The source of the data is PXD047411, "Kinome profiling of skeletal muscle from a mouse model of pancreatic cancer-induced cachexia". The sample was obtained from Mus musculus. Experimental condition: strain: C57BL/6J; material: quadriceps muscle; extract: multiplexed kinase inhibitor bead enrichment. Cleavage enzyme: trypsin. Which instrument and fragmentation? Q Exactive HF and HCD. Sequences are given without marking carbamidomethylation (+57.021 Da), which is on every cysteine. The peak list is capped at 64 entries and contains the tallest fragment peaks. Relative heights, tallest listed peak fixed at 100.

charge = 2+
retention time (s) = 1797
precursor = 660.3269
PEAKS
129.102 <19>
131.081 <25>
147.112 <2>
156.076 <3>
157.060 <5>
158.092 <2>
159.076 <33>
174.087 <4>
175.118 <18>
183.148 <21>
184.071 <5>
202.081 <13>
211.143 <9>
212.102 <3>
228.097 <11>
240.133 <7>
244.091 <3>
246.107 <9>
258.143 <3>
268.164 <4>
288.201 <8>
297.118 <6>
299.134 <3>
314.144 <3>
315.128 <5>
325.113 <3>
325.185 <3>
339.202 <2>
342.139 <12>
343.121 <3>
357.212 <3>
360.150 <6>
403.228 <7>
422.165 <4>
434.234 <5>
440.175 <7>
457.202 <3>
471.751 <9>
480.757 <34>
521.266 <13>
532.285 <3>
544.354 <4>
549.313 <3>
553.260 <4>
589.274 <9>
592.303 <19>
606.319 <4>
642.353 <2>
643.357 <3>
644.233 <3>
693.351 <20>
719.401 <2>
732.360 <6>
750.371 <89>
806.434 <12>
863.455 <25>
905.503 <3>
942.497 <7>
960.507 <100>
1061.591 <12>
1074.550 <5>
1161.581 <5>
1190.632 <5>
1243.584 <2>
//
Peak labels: y1 = 175.118; y4 = 434.234; y5 = 521.266; y6 = 592.303; y7 = 693.351; y8 = 750.371; y9 = 863.455; y10 = 960.507; y10^2 = 480.757; y11 = 1074.550; y12 = 1161.581; b2 = 159.076; b3 = 246.107; b4 = 360.150; b5 = 457.202; y1-NH3 = 158.092; y8-H2O = 732.360; y10-H2O = 942.497; y10-H2O^2 = 471.751; b3-H2O = 228.097; b4-H2O = 342.139; b4-NH3 = 343.121; b5-NH3 = 440.175; b6-NH3 = 553.260; a2 = 131.081; int SN-CO = 174.087; int PL-CO = 183.148; int SN-H2O = 184.071; int SN = 202.081; int PL = 211.143; int NP = 212.102; int PLG = 268.164; int SNP = 299.134; int NPL = 325.185
Interpretation: SASNPLGTASSTAR
ID confidence: 0.99
Other candidates: none close
PTMs: none; Monoisotopic mass: 1318.6477 Da; Intensity explained: 78%; Cleavages seen: 10 of 13; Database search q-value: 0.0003; Source protein: Titin (Ttn, A2ASS6); Residues: 7136-7149; Protein's organism: Mus musculus; Order taken from the database: S1-A2, S11-A13